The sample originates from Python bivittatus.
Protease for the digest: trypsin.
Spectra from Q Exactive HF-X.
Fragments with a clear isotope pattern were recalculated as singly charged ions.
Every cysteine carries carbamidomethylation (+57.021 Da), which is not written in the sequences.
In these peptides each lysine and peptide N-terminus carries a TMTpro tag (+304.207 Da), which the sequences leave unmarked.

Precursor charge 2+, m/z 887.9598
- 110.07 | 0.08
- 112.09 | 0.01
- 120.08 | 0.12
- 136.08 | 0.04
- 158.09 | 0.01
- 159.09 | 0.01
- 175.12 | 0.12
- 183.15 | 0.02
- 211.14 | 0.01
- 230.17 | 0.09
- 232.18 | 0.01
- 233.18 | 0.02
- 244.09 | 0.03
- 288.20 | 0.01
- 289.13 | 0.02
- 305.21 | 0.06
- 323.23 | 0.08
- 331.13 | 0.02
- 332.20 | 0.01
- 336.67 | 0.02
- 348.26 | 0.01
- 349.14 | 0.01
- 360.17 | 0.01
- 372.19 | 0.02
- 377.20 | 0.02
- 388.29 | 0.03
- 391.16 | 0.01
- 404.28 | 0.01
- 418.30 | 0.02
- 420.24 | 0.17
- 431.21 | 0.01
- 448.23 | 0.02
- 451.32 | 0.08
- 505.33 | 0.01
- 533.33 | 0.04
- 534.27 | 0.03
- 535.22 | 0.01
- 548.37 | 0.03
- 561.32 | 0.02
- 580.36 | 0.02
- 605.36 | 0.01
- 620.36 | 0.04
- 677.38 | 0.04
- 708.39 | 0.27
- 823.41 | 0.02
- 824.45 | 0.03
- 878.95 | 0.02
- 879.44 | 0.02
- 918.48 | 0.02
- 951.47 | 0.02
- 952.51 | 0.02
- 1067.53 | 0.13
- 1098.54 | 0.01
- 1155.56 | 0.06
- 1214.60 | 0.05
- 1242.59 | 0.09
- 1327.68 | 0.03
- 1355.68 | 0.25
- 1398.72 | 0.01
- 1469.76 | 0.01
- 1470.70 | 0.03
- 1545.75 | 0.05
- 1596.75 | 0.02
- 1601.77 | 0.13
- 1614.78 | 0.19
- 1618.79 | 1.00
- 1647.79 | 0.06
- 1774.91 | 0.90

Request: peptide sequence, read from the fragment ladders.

Precursor neutral mass is 1773.905 Da (m/z 887.9598, charge state 2+).

From a start of water plus a proton (19.018), the y ions read from the C-terminal end:
y1 175.12: +156.10 = R
y3 377.20: +202.08 = perhaps A + M, or T + T (order unknown)
y4 448.23: +71.03 = A
y5 561.32: +113.09 = L/I
y6 708.39: +147.07 = F
y7 823.41: +115.02 = D
y8 951.47: +128.06 = Q
y9 1098.54: +147.07 = F
y10 1155.56: +57.02 = G
y11 1242.59: +87.03 = S
y12 1355.68: +113.09 = L/I
What remains between the final y ion and the whole peptide (MH+)? 419.23 = D with the terminal +304.21

b series | from N-terminus | start H+ (1.007):
b1 420.24: +419.23 = D with the terminal +304.21
b2 533.33: +113.09 = L/I
b3 620.36: +87.03 = S
b4 677.38: +57.02 = G
b5 824.45: +147.07 = F
b6 952.51: +128.06 = Q
b7 1067.53: +115.02 = D
b8 1214.60: +147.07 = F
b9 1327.68: +113.08 = L/I
b10 1398.72: +71.04 = A
b11 1469.76: +71.04 = A
From the last b ion up to MH+ less water: 287.14 = perhaps M + R, or T + W (order unknown)

Between the cleavages of b 1469.76 and y 175.12, by the precursor mass: 131.04 = M

It matches DISGFQDFIAAMR, which is 1773.904 Da by calculation. The steps do not tell L from I, so the letters chosen there are not shown by the ladders.

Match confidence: 0.99
Ions assigned:
m/z 175.12: y1
m/z 377.20: y3
m/z 448.23: y4
m/z 561.32: y5
m/z 708.39: y6
m/z 823.41: y7
m/z 951.47: y8
m/z 1098.54: y9
m/z 1155.56: y10
m/z 1242.59: y11
m/z 1355.68: y12
m/z 420.24: b1
m/z 533.33: b2
m/z 620.36: b3
m/z 677.38: b4
m/z 824.45: b5
m/z 952.51: b6
m/z 1067.53: b7
m/z 1214.60: b8
m/z 1327.68: b9
m/z 1398.72: b10
m/z 1469.76: b11
m/z 158.09: y1-NH3
m/z 289.13: y2-NH3
m/z 360.17: y3-NH3
m/z 431.21: y4-NH3
m/z 505.33: a2
m/z 878.95: prec-H2O 2+
m/z 879.44: prec-NH3 2+
m/z 1774.91: prec
m/z 332.20: internal FIA
m/z 391.16: internal FQD
m/z 112.09: imm(R-NH3)
m/z 120.08: imm(F)
m/z 305.21: tag ion